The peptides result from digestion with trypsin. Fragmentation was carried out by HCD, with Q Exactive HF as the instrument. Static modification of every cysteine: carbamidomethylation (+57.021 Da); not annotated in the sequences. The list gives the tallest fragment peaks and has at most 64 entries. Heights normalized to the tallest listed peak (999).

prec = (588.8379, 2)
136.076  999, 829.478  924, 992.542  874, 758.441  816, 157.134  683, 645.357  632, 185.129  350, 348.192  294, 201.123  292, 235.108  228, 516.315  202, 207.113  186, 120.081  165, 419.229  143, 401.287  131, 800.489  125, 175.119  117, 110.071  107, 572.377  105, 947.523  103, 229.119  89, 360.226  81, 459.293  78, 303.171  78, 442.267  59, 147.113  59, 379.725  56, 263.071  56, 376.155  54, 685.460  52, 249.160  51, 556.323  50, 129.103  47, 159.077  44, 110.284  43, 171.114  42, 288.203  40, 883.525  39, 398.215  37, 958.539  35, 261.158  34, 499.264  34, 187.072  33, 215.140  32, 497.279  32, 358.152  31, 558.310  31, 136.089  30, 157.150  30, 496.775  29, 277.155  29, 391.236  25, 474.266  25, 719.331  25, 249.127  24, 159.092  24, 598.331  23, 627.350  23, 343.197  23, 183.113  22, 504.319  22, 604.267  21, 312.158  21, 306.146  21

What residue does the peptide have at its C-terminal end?
Arginine, i.e. R.

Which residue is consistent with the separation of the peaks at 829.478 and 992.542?
The spacing comes out at 163.064. That corresponds to tyrosine (Y), residue mass 163.063.

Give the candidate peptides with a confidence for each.
* ALYAIEDIIR, probability 99%

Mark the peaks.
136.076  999 [Imm-Y], 829.478  924 [y7], 992.542  874 [y8], 758.441  816 [y6], 157.134  683 [a2], 645.357  632 [y5], 185.129  350 [b2], 348.192  294 [b3], 201.123  292 [?], 235.108  228 [int(YA)], 516.315  202 [y4], 207.113  186 [int(YA-CO)], 120.081  165 [?], 419.229  143 [b4], 401.287  131 [y3], 800.489  125 [?], 175.119  117 [y1], 110.071  107 [?], 572.377  105 [?], 947.523  103 [?], 229.119  89 [?], 360.226  81 [?], 459.293  78 [?], 303.171  78 [?], 442.267  59 [?], 147.113  59 [?], 379.725  56 [y6++], 263.071  56 [?], 376.155  54 [?], 685.460  52 [?], 249.160  51 [int(LY-CO)], 556.323  50 [?], 129.103  47 [?], 159.077  44 [?], 110.284  43 [?], 171.114  42 [?], 288.203  40 [y2], 883.525  39 [?], 398.215  37 [?], 958.539  35 [?], 261.158  34 [?], 499.264  34 [?], 187.072  33 [?], 215.140  32 [?], 497.279  32 [y8++ 13C], 358.152  31 [?], 558.310  31 [?], 136.089  30 [?], 157.150  30 [?], 496.775  29 [y8++], 277.155  29 [int(LY)], 391.236  25 [a4], 474.266  25 [?], 719.331  25 [?], 249.127  24 [?], 159.092  24 [?], 598.331  23 [?], 627.350  23 [y5-H2O], 343.197  23 [?], 183.113  22 [?], 504.319  22 [?], 604.267  21 [?], 312.158  21 [?], 306.146  21 [?]
Likely also present: DLM(ox)DLLVNVK (2+), giving y1 147.113, b2 229.119, y3 360.226, b3 376.155, y4 459.293, y5 572.377, b5 604.267, y6 685.460, y7 800.489, y8 947.523